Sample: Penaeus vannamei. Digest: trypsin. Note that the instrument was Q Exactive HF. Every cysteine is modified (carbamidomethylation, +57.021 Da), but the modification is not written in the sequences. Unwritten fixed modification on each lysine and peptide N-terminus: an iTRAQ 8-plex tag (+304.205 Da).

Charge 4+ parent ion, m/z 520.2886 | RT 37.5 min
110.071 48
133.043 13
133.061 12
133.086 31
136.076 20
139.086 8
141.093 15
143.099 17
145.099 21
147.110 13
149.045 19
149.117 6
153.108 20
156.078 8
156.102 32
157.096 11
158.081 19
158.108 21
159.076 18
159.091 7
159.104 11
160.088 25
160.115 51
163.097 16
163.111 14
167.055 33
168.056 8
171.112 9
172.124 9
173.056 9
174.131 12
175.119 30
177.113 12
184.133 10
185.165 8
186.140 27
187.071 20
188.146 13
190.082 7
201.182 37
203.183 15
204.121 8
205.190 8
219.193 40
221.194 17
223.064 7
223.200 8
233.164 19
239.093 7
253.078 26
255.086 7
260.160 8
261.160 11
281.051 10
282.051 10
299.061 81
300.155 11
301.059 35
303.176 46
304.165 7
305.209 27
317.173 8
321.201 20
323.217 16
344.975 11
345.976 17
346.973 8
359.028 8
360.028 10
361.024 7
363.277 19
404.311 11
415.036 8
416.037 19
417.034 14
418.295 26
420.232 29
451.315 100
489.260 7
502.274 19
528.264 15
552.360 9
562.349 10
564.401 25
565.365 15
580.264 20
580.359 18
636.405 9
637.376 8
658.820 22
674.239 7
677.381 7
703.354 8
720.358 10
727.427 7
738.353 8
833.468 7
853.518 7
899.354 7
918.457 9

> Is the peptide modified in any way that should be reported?
No, none to report.

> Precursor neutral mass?
The m/z less the proton mass (1.00728), all multiplied by 4, is 2077.125 Da.

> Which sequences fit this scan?
* DCPAGLHFNPTLK - firm

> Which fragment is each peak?
* 110.071 = immonium H
* 133.043 = immonium C(cam)
* 305.209 = cleaved tag
* 420.232 = b1
* 451.315 = y1
* 528.264 = b7 2+
* 564.401 = y2
* 580.264 = b2
* 637.376 = y8 2+
* 658.820 = b9 2+
* 918.457 = b6

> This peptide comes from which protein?
Chondroitin proteoglycan 2 (C7M84_000123, A0A423TXK5), residues 548 to 560; the same sequence is also encoded elsewhere (other genes: 2).

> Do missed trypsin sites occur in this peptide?
No site was missed.

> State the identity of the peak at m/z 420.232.
The signal at m/z 420.232 corresponds to b1, namely the first residue (D), charge 1+.

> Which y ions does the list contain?
y1, y2 and y8.